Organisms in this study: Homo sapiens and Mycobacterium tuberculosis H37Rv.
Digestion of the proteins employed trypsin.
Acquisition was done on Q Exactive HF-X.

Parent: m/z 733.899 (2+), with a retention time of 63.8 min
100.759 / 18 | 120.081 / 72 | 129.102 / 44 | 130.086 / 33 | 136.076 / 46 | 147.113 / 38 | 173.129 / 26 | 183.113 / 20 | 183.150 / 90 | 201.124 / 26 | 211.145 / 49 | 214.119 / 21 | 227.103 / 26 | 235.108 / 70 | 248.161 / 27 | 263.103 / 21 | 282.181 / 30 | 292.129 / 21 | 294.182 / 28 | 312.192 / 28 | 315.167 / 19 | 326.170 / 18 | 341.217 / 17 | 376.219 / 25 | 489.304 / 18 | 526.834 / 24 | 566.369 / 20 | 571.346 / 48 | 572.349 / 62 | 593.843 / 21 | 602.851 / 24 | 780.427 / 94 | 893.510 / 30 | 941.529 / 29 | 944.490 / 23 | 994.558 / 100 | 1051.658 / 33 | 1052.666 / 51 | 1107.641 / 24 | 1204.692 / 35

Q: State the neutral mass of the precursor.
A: In daltons, 1465.783, from (m/z − 1.00728) × 2.

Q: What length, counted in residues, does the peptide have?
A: 12 residues.

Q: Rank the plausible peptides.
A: DFPLTLYQIQTK
Posterior probability: 99%
Lower-ranked matches: none in contention

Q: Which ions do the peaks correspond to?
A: 120.081 (immonium F) | 129.102 (y1-H2O) | 130.086 (y1-NH3) | 136.076 (immonium Y) | 147.113 (y1) | 183.150 (internal PL-CO) | 211.145 (internal PL) | 235.108 (a2) | 248.161 (y2) | 263.103 (b2) | 292.129 (internal YQ) | 294.182 (internal PLT-H2O) | 312.192 (internal PLT) | 376.219 (y3) | 489.304 (y4) | 593.843 (y10-H2O++) | 602.851 (y10++) | 780.427 (y6) | 893.510 (y7) | 994.558 (y8) | 1107.641 (y9) | 1204.692 (y10)

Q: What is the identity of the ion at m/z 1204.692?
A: For m/z 1204.692, the assignment is y10: the last 10 residues (PLTLYQIQTK), charge 1+.